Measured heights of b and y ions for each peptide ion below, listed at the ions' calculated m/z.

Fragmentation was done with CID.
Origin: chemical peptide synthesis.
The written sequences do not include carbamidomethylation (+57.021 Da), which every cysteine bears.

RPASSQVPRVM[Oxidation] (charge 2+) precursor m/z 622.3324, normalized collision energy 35
250.135 1 b(5)(2+)
254.161 3 b(2)
265.122 6 y(2)
309.176 1 y(5)(2+)
314.164 1 b(6)(2+)
325.198 1 b(3)
363.698 1 b(7)(2+)
373.205 1 y(6)(2+)
412.225 4 b(8)(2+)
412.230 4 b(4)
416.721 1 y(7)(2+)
421.223 1 y(3)
490.275 100 b(9)(2+)
499.262 5 b(5)
518.276 10 y(4)
539.809 66 b(10)(2+)
544.282 4 y(10)(2+)
617.344 1 y(5)
627.321 3 b(6)
726.389 37 b(7)
745.403 2 y(6)
823.442 2 b(8)
832.435 3 y(7)
919.467 3 y(8)
979.543 5 b(9)
990.504 2 y(9)
1078.612 3 b(10)
1087.556 17 y(10)

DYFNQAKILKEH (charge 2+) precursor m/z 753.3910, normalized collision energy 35
279.098 10 b(2)
285.119 16 y(2)
384.242 1 y(6)(2+)
413.214 25 y(3)
419.761 1 y(7)(2+)
426.166 8 b(3)
434.203 1 b(7)(2+)
526.298 33 y(4)
540.209 6 b(4)
540.812 24 y(9)(2+)
547.287 1 b(9)(2+)
611.335 3 b(10)(2+)
614.346 45 y(10)(2+)
639.382 36 y(5)
668.267 26 b(5)
675.856 35 b(11)(2+)
695.878 100 y(11)(2+)
739.305 23 b(6)
767.477 24 y(6)
838.515 41 y(7)
867.400 7 b(7)
966.573 11 y(8)
980.484 48 b(8)
1080.616 22 y(9)
1093.568 48 b(9)
1221.663 29 b(10)
1227.684 5 y(10)
1350.705 52 b(11)
1390.748 1 y(11)

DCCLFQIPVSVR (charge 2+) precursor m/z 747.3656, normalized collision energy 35
274.187 2 y(2)
276.065 2 b(2)
361.219 8 y(3)
436.096 5 b(3)
460.288 2 y(4)
473.279 4 y(8)(2+)
549.180 8 b(4)
557.341 100 y(5)
609.837 3 y(10)(2+)
670.425 25 y(6)
689.852 4 y(11)(2+)
696.248 19 b(5)
798.483 20 y(7)
824.307 12 b(6)
937.391 69 b(7)
945.552 24 y(8)
1034.443 2 b(8)
1058.636 5 y(9)
1133.512 7 b(9)
1218.666 4 y(10)
1220.544 2 b(10)
1319.612 5 b(11)

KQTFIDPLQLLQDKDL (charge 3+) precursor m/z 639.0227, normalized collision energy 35
247.129 3 y(2)
253.142 1 b(4)(2+)
257.161 1 b(2)
309.658 1 y(5)(2+)
309.684 1 b(5)(2+)
358.208 1 b(3)
366.200 1 y(6)(2+)
367.198 1 b(6)(2+)
375.224 1 y(3)
415.724 1 b(7)(2+)
422.742 1 y(7)(2+)
472.266 3 b(8)(2+)
486.772 3 y(8)(2+)
490.251 5 y(4)
505.277 1 b(4)
536.295 6 b(9)(2+)
543.314 1 y(9)(2+)
591.840 2 y(10)(2+)
592.837 13 b(10)(2+)
618.309 14 y(5)
618.361 14 b(5)
649.354 6 y(11)(2+)
649.379 6 b(11)(2+)
705.896 1 y(12)(2+)
713.409 10 b(12)(2+)
731.393 6 y(6)
733.388 4 b(6)
770.922 4 b(13)(2+)
779.430 1 y(13)(2+)
829.954 1 y(14)(2+)
830.441 1 b(7)
834.970 30 b(14)(2+)
844.477 5 y(7)
892.483 100 b(15)(2+)
943.525 3 b(8)
972.536 2 y(8)
1071.583 2 b(9)
1085.620 1 y(9)
1182.673 1 y(10)
1184.667 1 b(10)
1297.700 1 y(11)
1297.751 1 b(11)
1425.810 1 b(12)
1540.837 1 b(13)

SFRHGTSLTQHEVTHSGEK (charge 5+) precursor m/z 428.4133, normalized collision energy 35
147.113 9 y(1)
167.092 1 y(3)(2+)
186.427 1 y(5)(3+)
196.108 1 b(3)(2+)
210.608 3 y(4)(2+)
220.110 1 y(6)(3+)
229.450 2 b(6)(3+)
235.108 3 b(2)
253.133 1 y(7)(3+)
258.461 3 b(7)(3+)
264.638 9 b(4)(2+)
276.155 3 y(2)
279.138 15 y(5)(2+)
293.148 7 b(5)(2+)
329.661 9 y(6)(2+)
329.838 9 b(9)(3+)
333.177 13 y(3)
341.833 14 y(9)(3+)
343.672 7 b(6)(2+)
372.525 4 b(10)(3+)
379.196 10 y(7)(2+)
387.188 9 b(7)(2+)
391.209 8 b(3)
418.202 56 y(11)(3+)
418.211 56 b(11)(3+)
420.209 100 y(4)
443.717 15 y(8)(2+)
443.730 15 b(8)(2+)
455.897 7 y(12)(3+)
461.225 17 b(12)(3+)
494.248 47 b(13)(3+)
494.254 47 b(9)(2+)
512.246 27 y(9)(2+)
518.590 3 y(14)(3+)
528.268 27 b(4)
537.597 16 y(15)(3+)
557.268 10 y(5)
558.283 18 b(10)(2+)
573.617 3 b(15)(3+)
576.276 4 y(10)(2+)
583.283 4 y(16)(3+)
585.289 4 b(5)
602.627 3 b(16)(3+)
621.635 2 b(17)(3+)
626.799 3 y(11)(2+)
626.813 3 b(11)(2+)
658.315 4 y(6)
683.341 2 y(12)(2+)
684.340 1 y(18)(3+)
686.337 1 b(6)
691.334 1 b(12)(2+)
726.857 3 y(13)(2+)
740.868 2 b(13)(2+)
757.384 1 y(7)
773.369 1 b(7)
791.392 1 b(14)(2+)
859.922 1 b(15)(2+)
874.422 1 y(16)(2+)
886.427 2 y(8)
886.453 2 b(8)
931.948 1 b(17)(2+)
952.472 1 y(17)(2+)
987.501 1 b(9)
1023.485 1 y(9)

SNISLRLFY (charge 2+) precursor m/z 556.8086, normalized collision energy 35
182.081 41 y(1)
202.082 41 b(2)
315.166 21 b(3)
329.150 51 y(2)
356.213 1 y(5)(2+)
392.737 3 b(7)(2+)
402.198 10 b(4)
442.234 20 y(3)
456.271 8 y(7)(2+)
466.272 86 b(8)(2+)
513.293 3 y(8)(2+)
515.282 8 b(5)
598.335 18 y(4)
671.383 19 b(6)
711.419 24 y(5)
784.468 37 b(7)
798.451 100 y(6)
911.535 35 y(7)
931.536 95 b(8)

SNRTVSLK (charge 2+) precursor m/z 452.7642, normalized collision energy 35
147.113 19 y(1)
202.082 1 b(2)
223.652 1 y(4)(2+)
230.119 1 b(4)(2+)
260.197 10 y(2)
274.176 1 y(5)(2+)
323.169 2 b(6)(2+)
347.229 18 y(3)
352.227 4 y(6)(2+)
358.183 7 b(3)
379.711 3 b(7)(2+)
409.248 6 y(7)(2+)
446.297 14 y(4)
459.231 3 b(4)
547.345 7 y(5)
558.299 24 b(5)
645.331 35 b(6)
703.446 3 y(6)
758.416 100 b(7)
817.489 1 y(7)

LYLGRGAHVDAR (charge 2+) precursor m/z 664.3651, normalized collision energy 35
246.156 52 y(2)
277.155 2 b(2)
330.695 1 b(6)(2+)
361.183 2 y(3)
363.188 1 y(7)(2+)
366.214 1 b(7)(2+)
390.239 1 b(3)
441.239 1 y(8)(2+)
447.260 1 b(4)
460.251 1 y(4)
484.277 1 b(9)(2+)
541.791 3 b(10)(2+)
577.309 4 b(11)(2+)
597.310 2 y(5)
603.361 4 b(5)
660.383 1 b(6)
668.347 1 y(6)
725.369 5 y(7)
731.420 2 b(7)
868.479 1 b(8)
938.492 2 y(9)
967.547 3 b(9)
1051.576 1 y(10)
1082.574 100 b(10)
1153.611 3 b(11)
1214.639 1 y(11)

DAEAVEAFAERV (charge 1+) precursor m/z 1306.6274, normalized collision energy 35
387.151 1 b(4)
403.230 1 y(3)
474.267 1 y(4)
486.219 1 b(5)
615.262 1 b(6)
621.336 1 y(5)
686.299 3 b(7)
692.373 22 y(6)
821.415 2 y(7)
833.368 1 b(8)
904.405 1 b(9)
920.484 2 y(8)
991.521 28 y(9)
1033.447 1 b(10)
1120.563 4 y(10)
1189.548 10 b(11)
1191.600 100 y(11)

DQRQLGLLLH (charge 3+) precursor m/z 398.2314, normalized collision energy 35
156.077 1 y(1)
191.626 1 y(3)(2+)
200.601 1 b(3)(2+)
382.245 39 y(3)
400.194 3 b(3)
462.767 3 b(8)(2+)
495.329 35 y(4)
528.253 28 b(4)
539.330 1 y(9)(2+)
552.350 100 y(5)
641.337 5 b(5)
665.434 7 y(6)
698.358 6 b(6)
793.493 1 y(7)
811.442 1 b(7)
924.526 1 b(8)

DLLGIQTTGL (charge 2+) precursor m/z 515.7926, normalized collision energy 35
189.123 1 y(2)
229.118 85 b(2)
290.171 3 y(3)
342.202 100 b(3)
391.219 23 y(4)
399.224 82 b(4)
512.308 1 b(5)
632.361 13 y(6)
640.366 33 b(6)
689.383 46 y(7)
741.414 7 b(7)
802.467 31 y(8)
842.462 5 b(8)
899.483 16 b(9)

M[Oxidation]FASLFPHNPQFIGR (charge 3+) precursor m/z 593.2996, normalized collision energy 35
173.116 1 y(3)(2+)
175.119 1 y(1)
232.140 1 y(2)
295.111 16 b(2)
345.224 1 y(3)
359.206 5 y(6)(2+)
366.148 15 b(3)
416.227 2 y(7)(2+)
453.180 3 b(4)
474.226 4 b(8)(2+)
484.757 11 y(8)(2+)
492.293 3 y(4)
531.247 8 b(9)(2+)
533.283 42 y(9)(2+)
566.264 21 b(5)
579.774 2 b(10)(2+)
606.817 24 y(10)(2+)
620.352 1 y(5)
663.359 17 y(11)(2+)
706.875 82 y(12)(2+)
713.333 5 b(6)
717.337 17 b(12)(2+)
717.404 17 y(6)
742.394 100 y(13)(2+)
810.385 1 b(7)
815.928 8 y(14)(2+)
831.447 6 y(7)
947.444 1 b(8)
968.506 1 y(8)
1061.487 1 b(9)
1065.559 3 y(9)

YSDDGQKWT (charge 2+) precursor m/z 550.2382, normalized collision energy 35
251.103 19 b(2)
306.145 15 y(2)
366.130 6 b(3)
425.190 2 y(7)(2+)
434.240 16 y(3)
468.707 9 y(8)(2+)
481.157 33 b(4)
490.709 100 b(8)(2+)
538.178 2 b(5)
562.298 2 y(4)
619.320 18 y(5)
666.237 13 b(6)
734.347 11 y(6)
794.332 34 b(7)
849.374 37 y(7)
936.406 11 y(8)
980.411 40 b(8)